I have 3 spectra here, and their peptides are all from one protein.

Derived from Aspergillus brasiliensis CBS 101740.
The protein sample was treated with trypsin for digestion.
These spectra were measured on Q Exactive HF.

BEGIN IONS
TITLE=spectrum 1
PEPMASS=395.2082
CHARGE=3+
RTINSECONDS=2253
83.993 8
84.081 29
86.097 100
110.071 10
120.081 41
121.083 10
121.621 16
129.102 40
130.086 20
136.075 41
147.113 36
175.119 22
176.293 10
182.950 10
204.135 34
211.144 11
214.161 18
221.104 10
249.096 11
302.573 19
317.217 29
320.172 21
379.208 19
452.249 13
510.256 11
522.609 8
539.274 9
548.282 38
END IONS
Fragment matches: 84.081 is imm(K-NH3), 86.097 is imm(L/I), 120.081 is imm(F), 121.083 is imm(F) iso1, 129.102 is y(1)-H2O, 130.086 is y(1)-NH3, 136.075 is imm(Y), 147.113 is y(1), 320.172 is b(2), 452.249 is y(4), 510.256 is b(9)-H2O²⁺, 548.282 is b(4)
Shortlist:
* YRLDPSSFAK 0.99

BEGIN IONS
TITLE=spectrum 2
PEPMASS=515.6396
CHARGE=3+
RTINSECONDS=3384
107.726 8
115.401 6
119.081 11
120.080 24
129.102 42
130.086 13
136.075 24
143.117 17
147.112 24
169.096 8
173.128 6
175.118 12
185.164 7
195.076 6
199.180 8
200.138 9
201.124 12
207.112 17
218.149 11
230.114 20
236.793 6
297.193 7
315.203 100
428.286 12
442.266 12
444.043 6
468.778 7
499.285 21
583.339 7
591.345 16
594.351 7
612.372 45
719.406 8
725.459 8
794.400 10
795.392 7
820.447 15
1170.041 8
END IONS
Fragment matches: 129.102 is y(1)-H2O, 130.086 is y(1)-NH3, 136.075 is imm(Y), 143.117 is a(2), 147.112 is y(1), 169.096 is int. PA, 200.138 is y(2)-H2O, 201.124 is y(2)-NH3, 218.149 is y(2), 230.114 is int. TQ, 297.193 is y(3)-H2O, 315.203 is y(3), 428.286 is y(4), 442.266 is int. LKAE, 468.778 is b(9)-H2O²⁺, 499.285 is b(5), 591.345 is y(5), 594.351 is b(6)-H2O, 612.372 is b(6), 719.406 is y(6), 725.459 is b(7), 820.447 is y(7)
Shortlist:
* GLKAEILTQYLPAK 0.99

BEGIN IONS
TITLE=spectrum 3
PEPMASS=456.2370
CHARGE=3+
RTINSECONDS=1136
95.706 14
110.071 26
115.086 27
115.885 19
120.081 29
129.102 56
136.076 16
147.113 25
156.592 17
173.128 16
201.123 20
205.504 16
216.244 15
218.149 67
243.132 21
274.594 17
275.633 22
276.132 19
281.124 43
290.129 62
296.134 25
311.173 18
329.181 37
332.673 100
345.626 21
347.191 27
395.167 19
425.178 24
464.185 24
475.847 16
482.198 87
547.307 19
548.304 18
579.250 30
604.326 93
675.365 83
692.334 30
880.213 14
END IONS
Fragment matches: 110.071 is imm(H), 129.102 is y(1)-H2O, 147.113 is y(1), 201.123 is y(2)-NH3, 218.149 is y(2), 243.132 is int. LE, 281.124 is b(6)-H2O²⁺, 290.129 is b(6)²⁺, 296.134 is b(3), 329.181 is y(3)-H2O, 347.191 is y(3), 395.167 is int. AHEG, 425.178 is b(4), 464.185 is b(5)-H2O, 482.198 is b(5), 547.307 is y(5), 579.250 is b(6), 604.326 is y(6), 675.365 is y(7), 692.334 is b(7)
Shortlist:
* SAHEGPIAGSLEAK 0.99

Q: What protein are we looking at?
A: Mitochondrial outer membrane protein porin (ASPBRDRAFT_31085, A0A1L9UIC0).

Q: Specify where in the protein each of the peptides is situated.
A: SAHEGPIAGSLEAK (48-61), GLKAEILTQYLPAK (160-173), YRLDPSSFAK (292-301).

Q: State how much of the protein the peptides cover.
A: The peptides cover 38 of the 350 residues, i.e. 11%.